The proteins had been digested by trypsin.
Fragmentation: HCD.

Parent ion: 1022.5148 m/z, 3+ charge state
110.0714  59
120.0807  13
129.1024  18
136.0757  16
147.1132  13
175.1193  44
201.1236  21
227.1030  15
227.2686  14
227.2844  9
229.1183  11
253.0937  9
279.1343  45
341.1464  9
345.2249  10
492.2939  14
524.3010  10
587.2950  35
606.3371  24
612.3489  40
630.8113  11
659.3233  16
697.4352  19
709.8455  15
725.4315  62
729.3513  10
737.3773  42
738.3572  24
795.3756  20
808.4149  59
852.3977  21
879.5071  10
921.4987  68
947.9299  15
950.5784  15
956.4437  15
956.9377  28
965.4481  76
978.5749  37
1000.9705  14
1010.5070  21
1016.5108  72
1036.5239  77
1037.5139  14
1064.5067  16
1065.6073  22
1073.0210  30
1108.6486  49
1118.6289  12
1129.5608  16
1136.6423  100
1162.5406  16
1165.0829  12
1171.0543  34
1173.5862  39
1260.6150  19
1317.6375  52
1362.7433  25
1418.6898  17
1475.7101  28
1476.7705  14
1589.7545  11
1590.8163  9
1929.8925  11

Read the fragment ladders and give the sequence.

In neutral form, the 3+ precursor at m/z 1022.5148 has a mass of 3064.523 Da.

In the y series, reading runs from the C-terminus and begins at water plus a proton (19.018):
y1 175.1193: +156.1015 = R
y3 345.2249: +170.1056 = possibly A + V, or G + L/I
y4 492.2939: +147.0690 = F
y5 606.3371: +114.0432 = N
y6 737.3773: +131.0402 = M
y7 808.4149: +71.0376 = A
y8 921.4987: +113.0838 = L/I
y9 1036.5239: +115.0252 = D
y10 1173.5862: +137.0623 = H
y11 1260.6150: +87.0288 = S
y12 1317.6375: +57.0225 = G
y13 1418.6898: +101.0523 = T
y14 1475.7101: +57.0203 = G
y15 1589.7545: +114.0444 = N
y? 1929.8925: +340.1380 = an unread stretch
End of the y ladder to MH+: 1135.64 = an unread stretch

b ions: N-terminus first, starting mass one proton (1.007):
b2 229.1183: +228.1110 = possibly D + L/I, or E + V, or M + P
b? 612.3489: +383.2306 = an unread stretch
b? 725.4315: +113.0826 = L/I
b? 879.5071: +154.0756 = possibly G + P
b? 978.5749: +99.0678 = V
b? 1065.6073: +87.0324 = S
b? 1136.6423: +71.0350 = A
b? 1362.7433: +226.1010 = possibly E + P
b? 1476.7705: +114.0272 = N
b? 1590.8163: +114.0458 = N

Reading, N- to C-terminus: {228.1110}{383.2306}L{154.0756}VSA{226.1010}NNGTGSHDLAMNF{170.1056}R (unresolved stretches are given as masses). Read L as L or I.

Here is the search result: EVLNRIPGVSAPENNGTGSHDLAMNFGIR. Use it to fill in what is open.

EV weighs 228.111, for the gap of 228.1110.
LNR weighs 383.228, for the gap of 383.2306.
PG weighs 154.074, for the gap of 154.0756.
PE weighs 226.095, for the gap of 226.1010.
GI weighs 170.106, for the gap of 170.1056.
Calculated mass 3064.515 Da; observed 3064.523 Da.

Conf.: confident, 99%
Labelled peaks: 110.07: imm H | 120.08: imm F | 175.12: y(1)+ | 201.12: a(2)+ | 227.10: internal PE | 229.12: b(2)+ | 253.09: internal HD | 341.15: internal PEN | 345.22: y(3)+ | 492.29: y(4)+ | 524.30: b(10)-H2O++ | 587.30: y(10)++ | 606.34: y(5)+ | 612.35: b(5)+ | 630.81: y(11)++ | 659.32: y(12)++ | 697.44: a(6)+ | 709.85: y(13)++ | 725.43: b(6)+ | 729.35: y(14)-H2O++ | 737.38: y(6)+ | 738.36: y(14)++ | 795.38: y(15)++ | 808.41: y(7)+ | 852.40: y(16)++ | 879.51: b(8)+ | 921.50: y(8)+ | 950.58: a(9)+ | 956.44: y(18)-H2O++ | 956.94: y(18)-NH3++ | 965.45: y(18)++ | 978.57: b(9)+ | 1000.97: y(19)++ | 1016.51: p-H2O+++ | 1036.52: y(9)+ | 1064.51: b(21)-NH3++ | 1065.61: b(10)+ | 1073.02: b(21)++ | 1108.65: a(11)+ | 1118.63: b(11)-H2O+ | 1129.56: b(22)++ | 1136.64: b(11)+ | 1162.54: y(23)-NH3++ | 1165.08: b(23)++ | 1171.05: y(23)++ | 1173.59: y(10)+ | 1260.62: y(11)+ | 1317.64: y(12)+ | 1362.74: b(13)+ | 1418.69: y(13)+ | 1475.71: y(14)+ | 1476.77: b(14)+ | 1589.75: y(15)+ | 1590.82: b(15)+ | 1929.89: y(18)+